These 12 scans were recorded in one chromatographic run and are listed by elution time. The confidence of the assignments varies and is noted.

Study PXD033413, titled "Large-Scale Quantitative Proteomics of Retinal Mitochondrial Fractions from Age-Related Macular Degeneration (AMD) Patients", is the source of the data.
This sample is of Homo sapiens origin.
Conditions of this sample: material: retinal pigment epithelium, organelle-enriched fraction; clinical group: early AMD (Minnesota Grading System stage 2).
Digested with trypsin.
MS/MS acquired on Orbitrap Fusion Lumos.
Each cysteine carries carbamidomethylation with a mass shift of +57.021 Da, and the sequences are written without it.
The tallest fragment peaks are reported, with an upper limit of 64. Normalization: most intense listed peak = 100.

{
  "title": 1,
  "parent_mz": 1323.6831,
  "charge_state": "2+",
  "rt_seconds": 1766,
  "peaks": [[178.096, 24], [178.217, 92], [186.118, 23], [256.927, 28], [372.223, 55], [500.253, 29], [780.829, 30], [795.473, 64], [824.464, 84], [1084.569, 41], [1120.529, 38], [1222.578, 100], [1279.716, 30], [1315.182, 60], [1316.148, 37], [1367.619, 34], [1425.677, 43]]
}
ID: SGAAAAAVTTETAQHAQGAKPQVQPQK (low)
Labelled peaks: 372.22 [y3]; 824.46 [y7]; 1279.72 [y12]; 500.25 [b7]; 1315.18 [p-NH3(2+)]

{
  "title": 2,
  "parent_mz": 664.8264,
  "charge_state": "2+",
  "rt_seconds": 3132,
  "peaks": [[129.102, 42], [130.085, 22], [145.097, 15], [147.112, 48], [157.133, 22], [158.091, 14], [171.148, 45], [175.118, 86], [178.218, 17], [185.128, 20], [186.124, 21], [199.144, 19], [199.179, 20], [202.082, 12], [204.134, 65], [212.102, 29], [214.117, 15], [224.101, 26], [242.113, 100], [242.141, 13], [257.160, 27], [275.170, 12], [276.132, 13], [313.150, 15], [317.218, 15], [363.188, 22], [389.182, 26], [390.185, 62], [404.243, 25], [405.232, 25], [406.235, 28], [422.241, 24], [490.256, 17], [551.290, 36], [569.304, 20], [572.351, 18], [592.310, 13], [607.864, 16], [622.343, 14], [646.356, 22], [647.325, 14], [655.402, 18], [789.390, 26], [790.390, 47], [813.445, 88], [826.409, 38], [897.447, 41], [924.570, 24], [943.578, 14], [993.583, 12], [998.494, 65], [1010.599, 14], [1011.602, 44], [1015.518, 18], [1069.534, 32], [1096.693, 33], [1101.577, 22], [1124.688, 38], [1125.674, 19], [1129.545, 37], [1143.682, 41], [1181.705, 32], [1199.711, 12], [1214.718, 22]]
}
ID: ASTATAEQFFQK (very high)
Labelled peaks: 147.11 [y1]; 275.17 [y2]; 422.24 [y3]; 569.30 [y4]; 826.41 [y6]; 897.45 [y7]; 998.49 [y8]; 1069.53 [y9]; 129.10 [y1-H2O]; 130.09 [y1-NH3]; 257.16 [y2-H2O]; 242.11 [b3-H2O]; 313.15 [b4-H2O]

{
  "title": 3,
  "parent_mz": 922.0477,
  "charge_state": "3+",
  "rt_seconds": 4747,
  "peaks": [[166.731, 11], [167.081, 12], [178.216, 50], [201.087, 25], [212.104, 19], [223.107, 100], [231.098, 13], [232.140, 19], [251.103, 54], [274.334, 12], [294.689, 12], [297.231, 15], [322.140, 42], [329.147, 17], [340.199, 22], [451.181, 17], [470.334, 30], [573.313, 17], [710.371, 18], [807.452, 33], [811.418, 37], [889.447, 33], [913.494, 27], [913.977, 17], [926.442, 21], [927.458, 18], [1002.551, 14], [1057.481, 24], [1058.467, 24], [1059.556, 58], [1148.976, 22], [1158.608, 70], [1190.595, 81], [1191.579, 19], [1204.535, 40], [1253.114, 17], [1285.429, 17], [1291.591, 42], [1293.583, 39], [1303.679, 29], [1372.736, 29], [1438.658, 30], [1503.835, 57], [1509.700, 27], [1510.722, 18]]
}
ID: SYAEQGTNCDEAFSFMDTHNLNGR (very high)
Labelled peaks: 232.14 [y2]; 573.31 [y5]; 710.37 [y6]; 811.42 [y7]; 926.44 [y8]; 1057.48 [y9]; 1204.54 [y10]; 1291.59 [y11]; 1438.66 [y12]; 1509.70 [y13]; 251.10 [b2]; 322.14 [b3]; 451.18 [b4]; 1148.98 [y20-NH3(2+)]; 223.11 [a2]; 329.15 [internal AEQ]

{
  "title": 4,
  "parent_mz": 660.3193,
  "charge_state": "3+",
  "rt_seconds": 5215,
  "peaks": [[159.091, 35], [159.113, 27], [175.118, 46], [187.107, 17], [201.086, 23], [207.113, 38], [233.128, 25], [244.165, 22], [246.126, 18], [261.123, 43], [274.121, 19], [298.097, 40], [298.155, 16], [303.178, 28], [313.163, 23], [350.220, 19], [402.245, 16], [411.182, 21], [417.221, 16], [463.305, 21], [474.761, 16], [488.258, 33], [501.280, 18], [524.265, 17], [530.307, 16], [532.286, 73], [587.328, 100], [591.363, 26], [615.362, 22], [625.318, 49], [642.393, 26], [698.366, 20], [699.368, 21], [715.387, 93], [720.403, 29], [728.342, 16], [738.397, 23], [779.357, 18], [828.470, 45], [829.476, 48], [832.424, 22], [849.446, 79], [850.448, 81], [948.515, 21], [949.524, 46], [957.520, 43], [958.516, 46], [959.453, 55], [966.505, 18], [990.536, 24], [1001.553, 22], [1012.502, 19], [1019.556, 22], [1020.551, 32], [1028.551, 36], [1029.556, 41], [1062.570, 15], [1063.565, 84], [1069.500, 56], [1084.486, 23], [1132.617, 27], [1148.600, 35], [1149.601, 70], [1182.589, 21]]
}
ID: HCILSWLGNCLHANAGR (very high)
Labelled peaks: 175.12 [y1]; 303.18 [y3]; 417.22 [y4]; 488.26 [y5]; 625.32 [y6]; 313.16 [y6(2+)]; 738.40 [y7]; 1069.50 [y10]; 1182.59 [y11]; 298.10 [b2]; 411.18 [b3]; 524.27 [b4]; 832.42 [y15-H2O(2+)]; 159.09 [immonium W]
Likely co-fragmented peptide: HVLLQEEVAELQGQVQR [z=3] - 350.22 [b3]; 402.25 [y3]; 463.31 [b4]; 530.31 [y4]; 587.33 [y5]; 591.36 [b5]; 715.39 [y6]; 720.40 [b6]; 828.47 [y7]; 849.45 [b7]; 948.52 [b8]; 1019.56 [b9]; 1028.55 [y9]; 1148.60 [b10]

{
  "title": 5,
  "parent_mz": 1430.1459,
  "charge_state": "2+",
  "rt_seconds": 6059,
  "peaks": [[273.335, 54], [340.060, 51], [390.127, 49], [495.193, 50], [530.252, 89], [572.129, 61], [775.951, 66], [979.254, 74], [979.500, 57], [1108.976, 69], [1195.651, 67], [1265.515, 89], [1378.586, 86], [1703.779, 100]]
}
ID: TDLEAIPQQCPIDLPCQVTGCQCR (low)
Labelled peaks: 1265.52 [y10]; 1378.59 [y11]; 1703.78 [y14]; 1108.98 [y18(2+)]; 530.25 [b5]

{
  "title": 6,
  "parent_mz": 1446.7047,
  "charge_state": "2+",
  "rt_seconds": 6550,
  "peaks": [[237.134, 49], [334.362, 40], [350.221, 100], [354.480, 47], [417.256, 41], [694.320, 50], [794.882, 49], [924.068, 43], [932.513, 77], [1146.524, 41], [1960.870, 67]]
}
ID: VHLTPVEGVPDSDYINASFINGYQEK (low)
Labelled peaks: 1960.87 [y17]; 237.13 [b2]; 350.22 [b3]; 932.51 [b9]

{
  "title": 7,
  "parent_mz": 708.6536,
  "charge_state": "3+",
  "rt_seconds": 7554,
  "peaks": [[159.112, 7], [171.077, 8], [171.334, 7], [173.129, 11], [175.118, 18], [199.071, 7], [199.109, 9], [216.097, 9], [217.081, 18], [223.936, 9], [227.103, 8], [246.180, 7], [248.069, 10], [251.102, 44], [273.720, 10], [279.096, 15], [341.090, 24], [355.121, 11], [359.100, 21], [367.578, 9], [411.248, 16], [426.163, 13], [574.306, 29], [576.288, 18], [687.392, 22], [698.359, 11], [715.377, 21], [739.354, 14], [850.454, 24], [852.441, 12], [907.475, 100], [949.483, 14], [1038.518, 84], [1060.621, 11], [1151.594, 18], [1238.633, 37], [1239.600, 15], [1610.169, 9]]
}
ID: ESCSSSFTSIMGYLYHVR (very high)
Labelled peaks: 175.12 [y1]; 411.25 [y3]; 574.31 [y4]; 687.39 [y5]; 850.45 [y6]; 907.48 [y7]; 1038.52 [y8]; 1151.59 [y9]; 1238.63 [y10]; 217.08 [b2]; 199.07 [b2-H2O]; 359.10 [b3-H2O]; 248.07 [internal SC]

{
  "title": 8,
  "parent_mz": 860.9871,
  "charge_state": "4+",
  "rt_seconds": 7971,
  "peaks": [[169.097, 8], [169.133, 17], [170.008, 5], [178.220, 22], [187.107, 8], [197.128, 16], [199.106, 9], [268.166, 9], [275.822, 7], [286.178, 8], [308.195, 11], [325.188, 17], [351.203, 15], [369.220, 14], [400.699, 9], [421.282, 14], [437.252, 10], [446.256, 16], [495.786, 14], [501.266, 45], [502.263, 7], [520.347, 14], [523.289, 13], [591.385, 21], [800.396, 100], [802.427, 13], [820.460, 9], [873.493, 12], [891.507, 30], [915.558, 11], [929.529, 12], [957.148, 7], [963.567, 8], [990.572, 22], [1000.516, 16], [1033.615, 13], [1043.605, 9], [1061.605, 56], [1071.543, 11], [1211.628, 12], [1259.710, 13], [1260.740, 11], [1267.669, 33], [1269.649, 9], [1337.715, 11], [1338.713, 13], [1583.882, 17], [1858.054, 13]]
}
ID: EPVRAPAVAVAPTPVQPPIIVAPVATVPAMPQEK (high)
Labelled peaks: 501.27 [y4]; 800.40 [y7]; 400.70 [y7(2+)]; 1000.52 [y9]; 1071.54 [y10]; 1267.67 [y12]; 1338.71 [y13]; 1858.05 [y18]; 929.53 [y18(2+)]; 820.46 [b8]; 891.51 [b9]; 446.26 [b9(2+)]; 990.57 [b10]; 495.79 [b10(2+)]; 1061.61 [b11]; 1259.71 [b13]; 1583.88 [b16]; 873.49 [b9-H2O]; 437.25 [b9-H2O(2+)]; 1043.61 [b11-H2O]; 199.11 [a2]; 1033.62 [a11]; 169.10 [internal AP]; 169.13 [internal PV-CO]; 197.13 [internal PV]; 268.17 [internal PAV]; 308.20 [internal PPI]; 325.19 [internal PVQ]; 421.28 [internal PPII]; 520.35 [internal PPIIV]; 523.29 [internal PTPVQ]; 591.39 [internal PPIIVA]

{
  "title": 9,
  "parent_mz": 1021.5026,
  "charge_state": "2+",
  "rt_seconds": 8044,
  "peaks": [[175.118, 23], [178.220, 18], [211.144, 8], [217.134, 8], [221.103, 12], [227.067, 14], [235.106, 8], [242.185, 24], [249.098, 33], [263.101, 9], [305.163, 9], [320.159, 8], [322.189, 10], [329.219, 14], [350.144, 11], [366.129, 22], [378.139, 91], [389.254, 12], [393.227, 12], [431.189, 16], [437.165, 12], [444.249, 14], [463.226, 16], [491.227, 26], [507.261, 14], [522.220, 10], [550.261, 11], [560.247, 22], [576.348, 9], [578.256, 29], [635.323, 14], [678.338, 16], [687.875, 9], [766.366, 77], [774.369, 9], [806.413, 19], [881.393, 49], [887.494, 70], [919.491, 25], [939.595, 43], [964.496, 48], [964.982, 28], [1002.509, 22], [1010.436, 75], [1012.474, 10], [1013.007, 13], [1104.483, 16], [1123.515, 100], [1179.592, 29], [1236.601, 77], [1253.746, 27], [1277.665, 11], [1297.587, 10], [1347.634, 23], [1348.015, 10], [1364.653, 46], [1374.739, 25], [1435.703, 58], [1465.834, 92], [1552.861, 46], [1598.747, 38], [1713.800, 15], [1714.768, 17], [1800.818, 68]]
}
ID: IKSDYAQLLEDMQNAFR (very high)
Labelled peaks: 175.12 [y1]; 322.19 [y2]; 393.23 [y3]; 507.26 [y4]; 635.32 [y5]; 766.37 [y6]; 881.39 [y7]; 1010.44 [y8]; 1123.52 [y9]; 1236.60 [y10]; 1364.65 [y11]; 1435.70 [y12]; 1598.75 [y13]; 1713.80 [y14]; 1800.82 [y15]; 242.19 [b2]; 329.22 [b3]; 444.25 [b4]; 678.34 [b6]; 806.41 [b7]; 919.49 [b8]; 305.16 [y2-NH3]; 1347.63 [y11-NH3]; 1013.01 [p-NH3(2+)]; 235.11 [internal YA]; 366.13 [internal SDY]; 437.17 [internal SDYA]

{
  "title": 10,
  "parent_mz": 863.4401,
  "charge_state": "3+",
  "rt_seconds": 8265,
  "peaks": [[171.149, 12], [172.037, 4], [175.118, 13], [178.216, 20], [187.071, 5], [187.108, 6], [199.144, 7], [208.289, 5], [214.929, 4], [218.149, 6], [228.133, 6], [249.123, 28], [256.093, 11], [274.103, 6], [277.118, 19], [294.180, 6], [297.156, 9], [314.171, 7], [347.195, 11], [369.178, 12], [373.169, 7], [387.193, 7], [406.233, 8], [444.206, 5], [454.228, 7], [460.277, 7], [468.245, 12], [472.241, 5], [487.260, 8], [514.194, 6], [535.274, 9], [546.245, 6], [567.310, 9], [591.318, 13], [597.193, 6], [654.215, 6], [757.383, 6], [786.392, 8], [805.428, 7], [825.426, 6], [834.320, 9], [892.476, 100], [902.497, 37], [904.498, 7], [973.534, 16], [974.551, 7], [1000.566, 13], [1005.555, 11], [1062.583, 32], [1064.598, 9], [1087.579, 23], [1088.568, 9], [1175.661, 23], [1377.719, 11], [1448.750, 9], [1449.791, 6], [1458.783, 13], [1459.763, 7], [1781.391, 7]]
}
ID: VVDASIMPSMVSGNLNAPTIMIAEK (high)
Labelled peaks: 347.20 [y3]; 460.28 [y4]; 591.32 [y5]; 902.50 [y8]; 973.53 [y9]; 1087.58 [y10]; 1458.78 [y14]; 199.14 [b2]; 314.17 [b3]; 472.24 [b5]; 454.23 [b5-H2O]; 567.31 [b6-H2O]; 171.15 [a2]; 256.09 [internal DAS-H2O]; 274.10 [internal DAS]; 373.17 [internal VDAS]

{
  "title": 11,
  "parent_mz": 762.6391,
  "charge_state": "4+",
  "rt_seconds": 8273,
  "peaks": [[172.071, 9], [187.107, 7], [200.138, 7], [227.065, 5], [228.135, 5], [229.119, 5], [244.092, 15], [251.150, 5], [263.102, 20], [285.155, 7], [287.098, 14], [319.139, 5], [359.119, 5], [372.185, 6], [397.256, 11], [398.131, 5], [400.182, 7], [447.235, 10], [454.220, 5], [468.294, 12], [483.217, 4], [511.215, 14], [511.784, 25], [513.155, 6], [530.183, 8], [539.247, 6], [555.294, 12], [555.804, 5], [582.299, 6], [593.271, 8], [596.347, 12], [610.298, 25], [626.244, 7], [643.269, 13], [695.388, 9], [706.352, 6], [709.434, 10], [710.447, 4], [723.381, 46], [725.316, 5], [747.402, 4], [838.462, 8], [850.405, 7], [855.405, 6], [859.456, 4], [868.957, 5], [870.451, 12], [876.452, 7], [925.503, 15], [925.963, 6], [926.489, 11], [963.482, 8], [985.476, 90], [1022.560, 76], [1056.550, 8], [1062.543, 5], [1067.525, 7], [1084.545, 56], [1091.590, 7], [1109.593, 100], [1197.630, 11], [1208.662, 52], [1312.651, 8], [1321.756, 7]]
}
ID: KGNFYIFDVLDQDGNIVSPSEIQAHLK (very high)
Labelled peaks: 397.26 [y3]; 468.29 [y4]; 596.35 [y5]; 709.43 [y6]; 925.50 [y8]; 1022.56 [y9]; 511.78 [y9(2+)]; 1109.59 [y10]; 1208.66 [y11]; 1321.76 [y12]; 925.96 [y17(2+)]; 447.24 [b4]; 610.30 [b5]; 723.38 [b6]; 870.45 [b7]; 985.48 [b8]; 1084.55 [b9]; 1197.63 [b10]; 1312.65 [b11]; 1091.59 [y10-H2O]; 593.27 [b5-NH3]; 706.35 [b6-NH3]; 1067.53 [b9-NH3]; 582.30 [a5]; 695.39 [a6]; 1056.55 [a9]; 172.07 [internal GN]; 187.11 [internal VS]; 200.14 [internal NI-CO]; 228.14 [internal NI]; 229.12 [internal LD]; 244.09 [internal DQ]; 251.15 [internal HL]; 263.10 [internal FD]; 285.16 [internal GNI]; 287.10 [internal DGN]; 319.14 [internal GNF]; 359.12 [internal DQD]; 400.18 [internal DGNI]; 539.25 [internal YIFD]

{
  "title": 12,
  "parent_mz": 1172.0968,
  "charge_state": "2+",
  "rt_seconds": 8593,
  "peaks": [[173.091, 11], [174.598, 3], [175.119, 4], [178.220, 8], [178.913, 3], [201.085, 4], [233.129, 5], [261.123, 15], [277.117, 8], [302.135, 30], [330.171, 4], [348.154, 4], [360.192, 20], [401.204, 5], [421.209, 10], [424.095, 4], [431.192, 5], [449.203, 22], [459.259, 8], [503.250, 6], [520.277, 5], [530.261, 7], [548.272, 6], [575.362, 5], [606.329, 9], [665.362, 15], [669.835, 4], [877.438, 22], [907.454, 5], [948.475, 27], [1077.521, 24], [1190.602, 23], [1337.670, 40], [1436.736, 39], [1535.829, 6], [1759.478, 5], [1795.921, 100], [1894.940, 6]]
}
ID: TAEFVPYVVFIEAPDFETLR (very high)
Labelled peaks: 175.12 [y1]; 665.36 [y5]; 877.44 [y7]; 948.48 [y8]; 1077.52 [y9]; 1190.60 [y10]; 1337.67 [y11]; 1436.74 [y12]; 1795.92 [y15]; 173.09 [b2]; 302.14 [b3]; 449.20 [b4]; 548.27 [b5]; 907.45 [b8]; 431.19 [b4-H2O]; 530.26 [b5-H2O]; 421.21 [a4]; 520.28 [a5]; 201.09 [internal AE]; 233.13 [internal PY-CO]; 261.12 [internal PY]; 277.12 [internal EF]; 348.15 [internal AEF]; 360.19 [internal VPY]; 459.26 [internal VPYV]; 606.33 [internal PYVVF]